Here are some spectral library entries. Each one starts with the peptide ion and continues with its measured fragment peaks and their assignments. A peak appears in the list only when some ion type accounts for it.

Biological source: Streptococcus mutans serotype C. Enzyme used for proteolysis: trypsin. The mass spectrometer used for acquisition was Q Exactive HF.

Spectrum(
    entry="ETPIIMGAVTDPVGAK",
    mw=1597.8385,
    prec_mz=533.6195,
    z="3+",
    mz=np.array([129.1027,147.1123,201.1237,257.1606,275.1716,310.1393,423.2228,441.2342,471.2917,536.3080,586.3171,687.3674,786.4295,914.4931]),
    rel=np.array([19.9,6.3,7.8,23.6,23.0,5.2,6.1,6.9,100.0,7.9,19.2,55.9,8.6,8.2]),
    ion=["y1-H2O","y1","y2-NH3","y3-H2O","y3","b3-H2O","b4-H2O","b4","y5","b5-H2O","y6","y7","y8","y10"]
)
ID confidence: 0.99